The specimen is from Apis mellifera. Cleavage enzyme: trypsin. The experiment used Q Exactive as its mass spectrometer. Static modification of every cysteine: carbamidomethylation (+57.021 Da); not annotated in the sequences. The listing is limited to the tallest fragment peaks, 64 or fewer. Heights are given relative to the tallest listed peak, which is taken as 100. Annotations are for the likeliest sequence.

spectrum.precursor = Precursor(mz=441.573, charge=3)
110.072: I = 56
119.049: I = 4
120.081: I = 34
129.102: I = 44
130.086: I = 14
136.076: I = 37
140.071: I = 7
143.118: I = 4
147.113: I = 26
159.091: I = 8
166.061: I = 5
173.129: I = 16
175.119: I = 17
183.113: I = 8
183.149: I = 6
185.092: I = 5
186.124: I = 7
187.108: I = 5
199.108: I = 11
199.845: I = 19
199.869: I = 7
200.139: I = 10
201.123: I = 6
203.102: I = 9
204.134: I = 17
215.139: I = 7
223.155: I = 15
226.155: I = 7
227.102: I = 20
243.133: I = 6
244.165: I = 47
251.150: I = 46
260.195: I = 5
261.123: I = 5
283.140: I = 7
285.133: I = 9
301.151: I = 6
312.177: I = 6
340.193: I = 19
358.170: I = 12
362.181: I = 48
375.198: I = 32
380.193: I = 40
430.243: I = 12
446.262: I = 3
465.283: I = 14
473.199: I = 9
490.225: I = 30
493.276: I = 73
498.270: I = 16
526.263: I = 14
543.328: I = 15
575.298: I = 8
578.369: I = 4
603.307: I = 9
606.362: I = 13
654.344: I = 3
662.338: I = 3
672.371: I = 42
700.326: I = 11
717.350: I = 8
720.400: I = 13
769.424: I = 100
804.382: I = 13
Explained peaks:
- y1 +K, 147.113
- y2 +G, 204.134
- y4 +GN, 375.198
- y5 +D, 490.225
- y6 +L, 603.307
- y7 +N, 717.350
- b2 +HL, 251.150
- b3 +E, 380.193
- b4 +L, 493.276
- b5 +L, 606.362
- b6 +N, 720.400
- y1-H2O, 129.102
- y1-NH3, 130.086
- y2-H2O, 186.124
- y2-NH3, 187.108
- y3-NH3, 301.151
- y4-NH3, 358.170
- y5-NH3, 473.199
- y7-NH3, 700.326
- b3-H2O, 362.181
- a2, 223.155
- a4, 465.283
- a5, 578.369
- int. LE-CO, 215.139
- int. LE, 243.133
- H immonium, 110.072
Candidates, best first: {"HLELLNLDGNGK": "99%"}
Chemical formula: C57H95N17O19; Matched intensity: 50%; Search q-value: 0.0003; Order taken from the database: H1-L2, G9-N10